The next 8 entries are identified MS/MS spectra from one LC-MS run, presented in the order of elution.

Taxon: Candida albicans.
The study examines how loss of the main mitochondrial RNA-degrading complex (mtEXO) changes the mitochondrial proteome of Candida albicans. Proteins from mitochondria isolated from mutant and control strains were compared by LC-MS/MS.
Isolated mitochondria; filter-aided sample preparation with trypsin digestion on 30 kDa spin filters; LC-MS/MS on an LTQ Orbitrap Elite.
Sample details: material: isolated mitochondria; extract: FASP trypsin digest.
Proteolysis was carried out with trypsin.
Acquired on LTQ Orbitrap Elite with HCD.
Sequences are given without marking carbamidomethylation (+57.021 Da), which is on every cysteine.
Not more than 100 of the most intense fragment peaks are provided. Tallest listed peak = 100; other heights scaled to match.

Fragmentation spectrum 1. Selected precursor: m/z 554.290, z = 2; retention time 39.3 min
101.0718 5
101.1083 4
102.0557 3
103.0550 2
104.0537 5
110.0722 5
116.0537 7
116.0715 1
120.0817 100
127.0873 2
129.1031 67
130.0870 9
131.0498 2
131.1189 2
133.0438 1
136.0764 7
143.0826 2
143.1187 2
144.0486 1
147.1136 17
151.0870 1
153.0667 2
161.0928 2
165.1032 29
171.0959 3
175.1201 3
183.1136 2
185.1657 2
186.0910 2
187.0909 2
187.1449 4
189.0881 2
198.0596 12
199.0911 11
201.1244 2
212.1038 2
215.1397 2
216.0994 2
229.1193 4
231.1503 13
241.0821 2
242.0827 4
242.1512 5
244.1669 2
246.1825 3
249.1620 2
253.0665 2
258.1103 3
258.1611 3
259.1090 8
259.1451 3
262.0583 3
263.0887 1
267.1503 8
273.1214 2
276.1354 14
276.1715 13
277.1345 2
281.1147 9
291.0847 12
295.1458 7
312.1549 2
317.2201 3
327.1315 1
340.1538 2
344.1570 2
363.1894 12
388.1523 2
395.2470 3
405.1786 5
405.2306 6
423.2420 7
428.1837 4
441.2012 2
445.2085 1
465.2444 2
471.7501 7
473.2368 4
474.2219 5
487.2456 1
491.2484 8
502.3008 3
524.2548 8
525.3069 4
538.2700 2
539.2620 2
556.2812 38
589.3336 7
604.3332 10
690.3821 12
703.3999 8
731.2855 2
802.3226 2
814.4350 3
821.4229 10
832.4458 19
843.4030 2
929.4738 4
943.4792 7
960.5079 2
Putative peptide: FQEVIQSEK
Confidence: 99%
Next best: none
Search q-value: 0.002
Peak labels:
| m/z | ion |
|---|---|
| 147.1136 | y1 |
| 363.1894 | y3 |
| 491.2484 | y4 |
| 604.3332 | y5 |
| 703.3999 | y6 |
| 832.4458 | y7 |
| 960.5079 | y8 |
| 276.1354 | b2 |
| 405.1786 | b3 |
| 129.1031 | y1-H2O |
| 130.0870 | y1-NH3 |
| 473.2368 | y4-H2O |
| 474.2219 | y4-NH3 |
| 814.4350 | y7-H2O |
| 943.4792 | y8-NH3 |
| 471.7501 | y8-H2O++ |
| 259.1090 | b2-NH3 |
| 388.1523 | b3-NH3 |
| 101.0718 | imm(Q) |
| 101.1083 | imm(K) |
| 102.0557 | imm(E) |
| 120.0817 | imm(F) |

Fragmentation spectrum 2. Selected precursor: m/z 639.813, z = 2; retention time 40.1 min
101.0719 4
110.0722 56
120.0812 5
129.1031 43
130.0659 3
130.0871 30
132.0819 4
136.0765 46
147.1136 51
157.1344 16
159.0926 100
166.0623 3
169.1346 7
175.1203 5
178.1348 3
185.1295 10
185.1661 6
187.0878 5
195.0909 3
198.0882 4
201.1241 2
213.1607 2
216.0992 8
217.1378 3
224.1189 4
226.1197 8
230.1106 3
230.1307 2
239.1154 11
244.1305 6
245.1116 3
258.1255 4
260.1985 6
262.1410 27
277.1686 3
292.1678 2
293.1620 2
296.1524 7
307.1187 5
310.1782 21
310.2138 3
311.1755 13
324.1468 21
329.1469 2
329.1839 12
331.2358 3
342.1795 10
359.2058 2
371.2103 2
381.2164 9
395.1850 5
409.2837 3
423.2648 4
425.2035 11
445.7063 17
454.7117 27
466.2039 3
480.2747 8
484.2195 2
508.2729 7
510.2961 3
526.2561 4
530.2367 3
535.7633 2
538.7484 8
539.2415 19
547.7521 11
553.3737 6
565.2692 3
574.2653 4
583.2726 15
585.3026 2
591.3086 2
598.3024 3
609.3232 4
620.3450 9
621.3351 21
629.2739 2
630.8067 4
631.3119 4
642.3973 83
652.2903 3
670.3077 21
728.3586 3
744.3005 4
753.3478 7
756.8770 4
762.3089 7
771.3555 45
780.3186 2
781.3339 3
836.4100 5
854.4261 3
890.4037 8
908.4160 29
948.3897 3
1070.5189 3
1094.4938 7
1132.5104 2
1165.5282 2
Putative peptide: LAWHTSGTYDK
Confidence: 99%
Next best: none
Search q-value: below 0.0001
Peak labels:
| m/z | ion |
|---|---|
| 147.1136 | y1 |
| 262.1410 | y2 |
| 425.2035 | y3 |
| 526.2561 | y4 |
| 583.2726 | y5 |
| 670.3077 | y6 |
| 771.3555 | y7 |
| 908.4160 | y8 |
| 454.7117 | y8++ |
| 1094.4938 | y9 |
| 547.7521 | y9++ |
| 1165.5282 | y10 |
| 185.1295 | b2 |
| 371.2103 | b3 |
| 508.2729 | b4 |
| 609.3232 | b5 |
| 854.4261 | b8 |
| 1132.5104 | b10 |
| 129.1031 | y1-H2O |
| 130.0871 | y1-NH3 |
| 244.1305 | y2-H2O |
| 245.1116 | y2-NH3 |
| 565.2692 | y5-H2O |
| 753.3478 | y7-H2O |
| 890.4037 | y8-H2O |
| 445.7063 | y8-H2O++ |
| 538.7484 | y9-H2O++ |
| 539.2415 | y9-NH3++ |
| 574.2653 | y10-H2O++ |
| 591.3086 | b5-H2O |
| 836.4100 | b8-H2O |
| 157.1344 | a2 |
| 480.2747 | a4 |
| 630.8067 | p-H2O++ |
| 230.1307 | internal AW-CO |
| 239.1154 | internal HT |
| 258.1255 | internal AW |
| 296.1524 | internal WH-CO |
| 324.1468 | internal WH |
| 395.1850 | internal AWH |
| 110.0722 | imm(H) |
| 136.0765 | imm(Y) |
| 159.0926 | imm(W) |
| 631.3119 | p-H2O++ 13C |

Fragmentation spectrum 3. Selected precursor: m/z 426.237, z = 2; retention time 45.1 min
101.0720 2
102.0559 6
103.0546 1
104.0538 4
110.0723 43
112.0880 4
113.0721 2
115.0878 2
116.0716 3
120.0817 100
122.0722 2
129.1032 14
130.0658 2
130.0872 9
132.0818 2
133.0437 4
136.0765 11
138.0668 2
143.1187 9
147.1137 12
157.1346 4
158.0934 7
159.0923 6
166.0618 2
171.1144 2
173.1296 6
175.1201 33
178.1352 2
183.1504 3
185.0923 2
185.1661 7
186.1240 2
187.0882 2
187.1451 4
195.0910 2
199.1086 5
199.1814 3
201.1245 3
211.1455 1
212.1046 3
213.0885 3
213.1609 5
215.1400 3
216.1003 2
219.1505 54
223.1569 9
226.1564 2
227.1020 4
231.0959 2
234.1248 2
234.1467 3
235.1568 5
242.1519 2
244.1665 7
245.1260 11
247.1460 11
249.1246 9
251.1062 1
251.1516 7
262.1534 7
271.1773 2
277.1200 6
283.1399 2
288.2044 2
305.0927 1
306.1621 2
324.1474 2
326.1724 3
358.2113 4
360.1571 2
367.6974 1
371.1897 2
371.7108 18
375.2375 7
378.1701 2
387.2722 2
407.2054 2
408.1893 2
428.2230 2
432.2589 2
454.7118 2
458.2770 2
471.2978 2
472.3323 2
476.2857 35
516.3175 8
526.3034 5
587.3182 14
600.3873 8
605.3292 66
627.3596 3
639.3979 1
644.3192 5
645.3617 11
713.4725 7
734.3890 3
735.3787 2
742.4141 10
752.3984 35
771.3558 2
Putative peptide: VFETLSR
Confidence: 99%
Next best: none
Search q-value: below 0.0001
Peak labels:
| m/z | ion |
|---|---|
| 175.1201 | y1 |
| 262.1534 | y2 |
| 375.2375 | y3 |
| 476.2857 | y4 |
| 605.3292 | y5 |
| 752.3984 | y6 |
| 247.1460 | b2 |
| 158.0934 | y1-NH3 |
| 245.1260 | y2-NH3 |
| 358.2113 | y3-NH3 |
| 458.2770 | y4-H2O |
| 587.3182 | y5-H2O |
| 734.3890 | y6-H2O |
| 735.3787 | y6-NH3 |
| 367.6974 | y6-H2O++ |
| 219.1505 | a2 |
| 173.1296 | internal LS-CO |
| 187.1451 | internal TL-CO |
| 201.1245 | internal LS |
| 215.1400 | internal TL |
| 249.1246 | internal FE-CO |
| 277.1200 | internal FE |
| 360.1571 | internal FET-H2O |
| 378.1701 | internal FET |
| 102.0559 | imm(E) |
| 112.0880 | imm(R-NH3) |
| 120.0817 | imm(F) |

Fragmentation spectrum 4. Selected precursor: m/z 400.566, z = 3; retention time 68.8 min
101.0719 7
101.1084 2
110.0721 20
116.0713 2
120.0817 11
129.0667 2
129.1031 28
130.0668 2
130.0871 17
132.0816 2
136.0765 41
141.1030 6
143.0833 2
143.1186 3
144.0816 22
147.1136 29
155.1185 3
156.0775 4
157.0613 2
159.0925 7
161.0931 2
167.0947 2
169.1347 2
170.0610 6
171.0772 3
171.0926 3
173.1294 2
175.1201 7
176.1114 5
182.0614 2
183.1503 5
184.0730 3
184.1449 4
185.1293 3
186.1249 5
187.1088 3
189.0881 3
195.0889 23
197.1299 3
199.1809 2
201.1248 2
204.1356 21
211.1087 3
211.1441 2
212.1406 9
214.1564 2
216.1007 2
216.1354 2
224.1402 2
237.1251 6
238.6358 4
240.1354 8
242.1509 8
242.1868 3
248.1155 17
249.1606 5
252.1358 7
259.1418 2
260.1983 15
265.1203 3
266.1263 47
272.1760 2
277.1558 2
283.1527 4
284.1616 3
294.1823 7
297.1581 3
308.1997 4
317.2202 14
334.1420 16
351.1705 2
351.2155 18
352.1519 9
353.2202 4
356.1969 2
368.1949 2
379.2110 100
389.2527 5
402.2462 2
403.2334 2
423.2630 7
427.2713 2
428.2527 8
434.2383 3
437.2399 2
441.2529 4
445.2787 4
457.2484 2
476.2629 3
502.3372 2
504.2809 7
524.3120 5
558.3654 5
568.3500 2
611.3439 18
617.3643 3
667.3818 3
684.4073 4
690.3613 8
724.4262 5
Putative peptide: HGAIPLSTYLK
Confidence: 99%
Next best: none
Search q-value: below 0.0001
Peak labels:
| m/z | ion |
|---|---|
| 147.1136 | y1 |
| 260.1983 | y2 |
| 423.2630 | y3 |
| 524.3120 | y4 |
| 611.3439 | y5 |
| 724.4262 | y6 |
| 195.0889 | b2 |
| 266.1263 | b3 |
| 379.2110 | b4 |
| 476.2629 | b5 |
| 238.6358 | b5++ |
| 129.1031 | y1-H2O |
| 130.0871 | y1-NH3 |
| 242.1868 | y2-H2O |
| 248.1155 | b3-H2O |
| 167.0947 | a2 |
| 351.2155 | a4 |
| 101.0719 | internal GA-CO |
| 129.0667 | internal GA |
| 161.0931 | internal ST-CO |
| 171.0772 | internal ST-H2O |
| 173.1294 | internal LS-CO |
| 183.1503 | internal IP-CO |
| 185.1293 | internal AI |
| 189.0881 | internal ST |
| 201.1248 | internal LS |
| 211.1441 | internal IP |
| 237.1251 | internal TY-CO |
| 242.1509 | internal GAI |
| 249.1606 | internal YL-CO |
| 265.1203 | internal TY |
| 277.1558 | internal YL |
| 334.1420 | internal STY-H2O |
| 352.1519 | internal STY |
| 101.1084 | imm(K) |
| 110.0721 | imm(H) |
| 136.0765 | imm(Y) |

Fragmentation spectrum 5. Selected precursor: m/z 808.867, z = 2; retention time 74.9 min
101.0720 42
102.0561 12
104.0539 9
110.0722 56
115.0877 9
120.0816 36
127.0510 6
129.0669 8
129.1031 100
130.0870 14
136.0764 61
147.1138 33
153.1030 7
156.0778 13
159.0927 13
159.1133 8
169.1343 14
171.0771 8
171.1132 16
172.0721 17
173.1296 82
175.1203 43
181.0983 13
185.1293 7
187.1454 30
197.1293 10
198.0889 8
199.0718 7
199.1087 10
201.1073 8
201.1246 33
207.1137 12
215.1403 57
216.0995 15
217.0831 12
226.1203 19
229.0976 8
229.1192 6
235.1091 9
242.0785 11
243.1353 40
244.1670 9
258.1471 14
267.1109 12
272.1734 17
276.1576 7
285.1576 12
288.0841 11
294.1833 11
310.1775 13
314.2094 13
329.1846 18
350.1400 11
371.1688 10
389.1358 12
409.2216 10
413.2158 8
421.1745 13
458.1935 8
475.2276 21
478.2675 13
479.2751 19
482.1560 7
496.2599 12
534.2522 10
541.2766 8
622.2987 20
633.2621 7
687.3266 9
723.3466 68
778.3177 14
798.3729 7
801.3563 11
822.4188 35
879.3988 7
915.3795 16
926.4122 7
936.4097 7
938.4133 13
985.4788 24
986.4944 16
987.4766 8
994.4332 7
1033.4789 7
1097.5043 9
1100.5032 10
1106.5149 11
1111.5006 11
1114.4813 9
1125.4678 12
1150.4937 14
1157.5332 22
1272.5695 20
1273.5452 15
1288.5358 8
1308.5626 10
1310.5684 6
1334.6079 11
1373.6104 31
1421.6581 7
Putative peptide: SIQYMDSFTMHEK
Confidence: 90%
Next best: none
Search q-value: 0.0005
Peak labels:
| m/z | ion |
|---|---|
| 147.1138 | y1 |
| 276.1576 | y2 |
| 413.2158 | y3 |
| 879.3988 | y7 |
| 994.4332 | y8 |
| 1125.4678 | y9 |
| 1288.5358 | y10 |
| 201.1246 | b2 |
| 329.1846 | b3 |
| 129.1031 | y1-H2O |
| 130.0870 | y1-NH3 |
| 258.1471 | y2-H2O |
| 475.2276 | b4-NH3 |
| 173.1296 | a2 |
| 101.0720 | imm(Q) |
| 102.0561 | imm(E) |
| 104.0539 | imm(M) |
| 110.0722 | imm(H) |
| 120.0816 | imm(F) |
| 136.0764 | imm(Y) |
Probable co-eluting peptide: IETDGDYVTFGNER, charge 2, m/z 808.37; its peaks: y1 175.1203, b2 243.1353, y5 622.2987, y6 723.3466, y7 822.4188, y8 985.4788, y9 1100.5032, y10 1157.5332, y12 1373.6104

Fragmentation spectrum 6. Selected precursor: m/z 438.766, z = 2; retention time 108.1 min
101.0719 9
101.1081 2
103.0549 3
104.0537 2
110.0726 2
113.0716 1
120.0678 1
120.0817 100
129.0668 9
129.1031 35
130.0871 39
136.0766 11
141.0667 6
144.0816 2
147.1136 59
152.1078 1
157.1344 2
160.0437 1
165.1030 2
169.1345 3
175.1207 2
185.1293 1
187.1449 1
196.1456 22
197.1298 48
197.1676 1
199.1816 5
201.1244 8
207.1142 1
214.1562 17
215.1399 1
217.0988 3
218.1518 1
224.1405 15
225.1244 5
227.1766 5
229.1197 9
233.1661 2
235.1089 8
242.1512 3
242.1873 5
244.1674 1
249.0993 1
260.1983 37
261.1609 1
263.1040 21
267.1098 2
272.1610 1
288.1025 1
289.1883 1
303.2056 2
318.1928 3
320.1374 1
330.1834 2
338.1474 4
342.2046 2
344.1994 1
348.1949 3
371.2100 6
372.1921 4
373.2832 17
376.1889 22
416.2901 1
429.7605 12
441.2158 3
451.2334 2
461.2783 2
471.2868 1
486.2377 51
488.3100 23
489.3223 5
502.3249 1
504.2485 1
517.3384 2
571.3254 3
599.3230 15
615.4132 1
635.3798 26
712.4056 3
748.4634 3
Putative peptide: QLFDILK
Confidence: 99%
Next best: none
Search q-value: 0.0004
Peak labels:
| m/z | ion |
|---|---|
| 147.1136 | y1 |
| 260.1983 | y2 |
| 373.2832 | y3 |
| 488.3100 | y4 |
| 635.3798 | y5 |
| 318.1928 | y5++ |
| 748.4634 | y6 |
| 242.1512 | b2 |
| 504.2485 | b4 |
| 129.1031 | y1-H2O |
| 130.0871 | y1-NH3 |
| 242.1873 | y2-H2O |
| 471.2868 | y4-NH3 |
| 224.1405 | b2-H2O |
| 225.1244 | b2-NH3 |
| 371.2100 | b3-H2O |
| 372.1921 | b3-NH3 |
| 486.2377 | b4-H2O |
| 599.3230 | b5-H2O |
| 712.4056 | b6-H2O |
| 101.0719 | a1 |
| 214.1562 | a2 |
| 429.7605 | p-H2O++ |
| 199.1816 | internal IL-CO |
| 201.1244 | internal DI-CO |
| 227.1766 | internal IL |
| 229.1197 | internal DI |
| 233.1661 | internal LF-CO |
| 235.1089 | internal FD-CO |
| 261.1609 | internal LF |
| 263.1040 | internal FD |
| 342.2046 | internal DIL |
| 376.1889 | internal LFD |
| 101.1081 | imm(K) |
| 120.0817 | imm(F) |

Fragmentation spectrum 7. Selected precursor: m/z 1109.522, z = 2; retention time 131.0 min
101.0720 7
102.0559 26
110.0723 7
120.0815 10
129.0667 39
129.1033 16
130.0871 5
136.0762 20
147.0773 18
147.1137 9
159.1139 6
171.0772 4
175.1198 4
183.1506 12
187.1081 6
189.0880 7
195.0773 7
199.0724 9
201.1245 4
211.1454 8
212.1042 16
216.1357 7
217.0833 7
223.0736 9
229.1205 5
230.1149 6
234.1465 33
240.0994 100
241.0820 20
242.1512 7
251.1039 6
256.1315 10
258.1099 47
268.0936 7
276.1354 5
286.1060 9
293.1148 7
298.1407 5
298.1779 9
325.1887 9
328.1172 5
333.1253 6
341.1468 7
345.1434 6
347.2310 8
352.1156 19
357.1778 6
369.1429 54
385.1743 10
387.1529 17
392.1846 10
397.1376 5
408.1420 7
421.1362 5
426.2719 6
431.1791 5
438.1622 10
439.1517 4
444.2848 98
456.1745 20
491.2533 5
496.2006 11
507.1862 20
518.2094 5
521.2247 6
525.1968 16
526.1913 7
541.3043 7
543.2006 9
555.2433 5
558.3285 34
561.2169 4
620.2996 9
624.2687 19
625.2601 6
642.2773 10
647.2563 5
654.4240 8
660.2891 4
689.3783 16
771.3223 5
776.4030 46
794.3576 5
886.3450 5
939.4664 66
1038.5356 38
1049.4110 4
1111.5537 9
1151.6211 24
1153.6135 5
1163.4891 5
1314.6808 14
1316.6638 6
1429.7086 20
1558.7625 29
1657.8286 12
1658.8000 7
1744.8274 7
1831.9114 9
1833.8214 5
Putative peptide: EQESSVEDYLVYSMNPISK
Confidence: 99%
Next best: none
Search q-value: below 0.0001
Peak labels:
| m/z | ion |
|---|---|
| 147.1137 | y1 |
| 234.1465 | y2 |
| 347.2310 | y3 |
| 444.2848 | y4 |
| 558.3285 | y5 |
| 776.4030 | y7 |
| 939.4664 | y8 |
| 1038.5356 | y9 |
| 1151.6211 | y10 |
| 1314.6808 | y11 |
| 1429.7086 | y12 |
| 1558.7625 | y13 |
| 1657.8286 | y14 |
| 258.1099 | b2 |
| 387.1529 | b3 |
| 561.2169 | b5 |
| 660.2891 | b6 |
| 129.1033 | y1-H2O |
| 130.0871 | y1-NH3 |
| 216.1357 | y2-H2O |
| 426.2719 | y4-H2O |
| 541.3043 | y5-NH3 |
| 240.0994 | b2-H2O |
| 241.0820 | b2-NH3 |
| 369.1429 | b3-H2O |
| 456.1745 | b4-H2O |
| 642.2773 | b6-H2O |
| 771.3223 | b7-H2O |
| 886.3450 | b8-H2O |
| 1049.4110 | b9-H2O |
| 1163.4891 | b10-NH3 |
| 102.0559 | a1 |
| 230.1149 | a2 |
| 159.1139 | internal SV-CO |
| 183.1506 | internal PI-CO |
| 187.1081 | internal SV |
| 189.0880 | internal ES-CO |
| 199.0724 | internal ES-H2O |
| 201.1245 | internal IS |
| 211.1454 | internal PI |
| 212.1042 | internal NP |
| 217.0833 | internal ES |
| 229.1205 | internal VE |
| 251.1039 | internal YS |
| 298.1779 | internal PIS |
| 325.1887 | internal NPI |
| 333.1253 | internal SMN |
| 345.1434 | internal QES |
| 392.1846 | internal DYL |
| 408.1420 | internal EDY |
| 431.1791 | internal SVED |
| 491.2533 | internal DYLV |
| 521.2247 | internal EDYL |
| 101.0720 | imm(Q) |
| 136.0762 | imm(Y) |

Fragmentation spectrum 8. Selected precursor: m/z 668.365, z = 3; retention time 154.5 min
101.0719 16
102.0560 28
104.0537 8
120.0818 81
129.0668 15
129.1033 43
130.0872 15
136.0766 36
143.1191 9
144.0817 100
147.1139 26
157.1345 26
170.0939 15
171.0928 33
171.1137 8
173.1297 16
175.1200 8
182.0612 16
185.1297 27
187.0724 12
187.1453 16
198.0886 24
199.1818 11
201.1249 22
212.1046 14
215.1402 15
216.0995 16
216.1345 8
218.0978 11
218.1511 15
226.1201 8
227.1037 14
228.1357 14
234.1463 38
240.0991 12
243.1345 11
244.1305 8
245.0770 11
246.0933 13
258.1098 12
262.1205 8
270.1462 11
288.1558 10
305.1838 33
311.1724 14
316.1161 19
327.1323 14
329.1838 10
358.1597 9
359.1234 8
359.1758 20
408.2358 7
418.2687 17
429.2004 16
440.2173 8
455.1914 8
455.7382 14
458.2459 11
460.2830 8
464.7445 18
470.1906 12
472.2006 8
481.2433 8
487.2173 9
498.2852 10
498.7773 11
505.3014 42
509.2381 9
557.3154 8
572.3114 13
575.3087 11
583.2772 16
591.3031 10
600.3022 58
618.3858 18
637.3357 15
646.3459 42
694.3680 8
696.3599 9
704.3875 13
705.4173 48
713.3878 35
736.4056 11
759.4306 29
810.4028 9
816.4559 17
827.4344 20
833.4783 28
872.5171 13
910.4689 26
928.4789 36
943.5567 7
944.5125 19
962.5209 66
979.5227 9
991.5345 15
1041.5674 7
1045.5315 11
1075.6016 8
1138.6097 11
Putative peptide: KDENILNTIEQSLSLASK
Confidence: 99%
Next best: none
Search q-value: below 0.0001
Peak labels:
| m/z | ion |
|---|---|
| 147.1139 | y1 |
| 234.1463 | y2 |
| 305.1838 | y3 |
| 418.2687 | y4 |
| 505.3014 | y5 |
| 618.3858 | y6 |
| 705.4173 | y7 |
| 833.4783 | y8 |
| 962.5209 | y9 |
| 1075.6016 | y10 |
| 244.1305 | b2 |
| 487.2173 | b4 |
| 600.3022 | b5 |
| 713.3878 | b6 |
| 827.4344 | b7 |
| 928.4789 | b8 |
| 464.7445 | b8++ |
| 1041.5674 | b9 |
| 129.1033 | y1-H2O |
| 130.0872 | y1-NH3 |
| 288.1558 | y3-NH3 |
| 201.1249 | y4-NH3++ |
| 816.4559 | y8-NH3 |
| 408.2358 | y8-H2O++ |
| 944.5125 | y9-H2O |
| 637.3357 | y12-NH3++ |
| 226.1201 | b2-H2O |
| 227.1037 | b2-NH3 |
| 470.1906 | b4-NH3 |
| 583.2772 | b5-NH3 |
| 696.3599 | b6-NH3 |
| 810.4028 | b7-NH3 |
| 910.4689 | b8-H2O |
| 455.7382 | b8-H2O++ |
| 216.1345 | a2 |
| 572.3114 | a5 |
| 311.1724 | internal LNT-H2O |
| 329.1838 | internal LNT |
| 359.1234 | internal DEN |
| 101.0719 | imm(Q) |
| 102.0560 | imm(E) |